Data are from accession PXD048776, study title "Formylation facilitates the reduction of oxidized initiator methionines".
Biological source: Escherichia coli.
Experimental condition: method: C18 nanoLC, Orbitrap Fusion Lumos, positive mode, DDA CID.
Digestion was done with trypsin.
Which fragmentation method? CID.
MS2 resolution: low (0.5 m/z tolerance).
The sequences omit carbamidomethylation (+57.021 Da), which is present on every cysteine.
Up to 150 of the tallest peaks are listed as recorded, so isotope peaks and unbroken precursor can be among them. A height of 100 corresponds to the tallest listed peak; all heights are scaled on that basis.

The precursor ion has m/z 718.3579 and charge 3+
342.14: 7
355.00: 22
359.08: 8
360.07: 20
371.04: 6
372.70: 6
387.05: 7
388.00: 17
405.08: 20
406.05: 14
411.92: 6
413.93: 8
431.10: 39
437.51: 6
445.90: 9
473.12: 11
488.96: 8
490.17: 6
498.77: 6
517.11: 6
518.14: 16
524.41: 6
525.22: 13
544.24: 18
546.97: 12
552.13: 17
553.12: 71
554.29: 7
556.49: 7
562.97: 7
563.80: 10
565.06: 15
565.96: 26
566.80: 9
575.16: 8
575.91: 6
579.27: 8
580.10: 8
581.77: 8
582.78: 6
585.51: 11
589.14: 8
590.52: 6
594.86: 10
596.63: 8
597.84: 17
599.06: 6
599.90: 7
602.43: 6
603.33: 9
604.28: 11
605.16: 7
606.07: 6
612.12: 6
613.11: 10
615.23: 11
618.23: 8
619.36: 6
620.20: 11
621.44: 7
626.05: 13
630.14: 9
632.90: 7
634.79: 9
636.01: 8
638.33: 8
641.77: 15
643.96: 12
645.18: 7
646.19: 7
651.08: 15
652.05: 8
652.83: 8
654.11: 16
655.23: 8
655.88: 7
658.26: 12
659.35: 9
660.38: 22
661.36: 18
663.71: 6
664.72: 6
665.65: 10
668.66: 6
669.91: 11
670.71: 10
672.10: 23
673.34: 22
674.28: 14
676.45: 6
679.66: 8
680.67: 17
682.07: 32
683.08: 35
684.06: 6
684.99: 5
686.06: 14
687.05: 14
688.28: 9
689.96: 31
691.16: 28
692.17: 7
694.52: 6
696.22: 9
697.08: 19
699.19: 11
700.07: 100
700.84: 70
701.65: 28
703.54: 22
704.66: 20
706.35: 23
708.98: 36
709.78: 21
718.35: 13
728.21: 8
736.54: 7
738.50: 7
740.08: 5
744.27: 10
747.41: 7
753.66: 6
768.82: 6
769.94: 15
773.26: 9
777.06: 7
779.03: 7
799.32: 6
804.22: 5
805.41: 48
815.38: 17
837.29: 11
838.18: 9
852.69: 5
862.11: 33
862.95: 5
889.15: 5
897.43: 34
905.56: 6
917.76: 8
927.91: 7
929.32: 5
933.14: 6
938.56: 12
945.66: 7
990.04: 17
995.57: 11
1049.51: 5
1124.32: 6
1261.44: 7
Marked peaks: no ion series assigned
Best candidate: no peptide assigned
Measured neutral mass: 2152.052 Da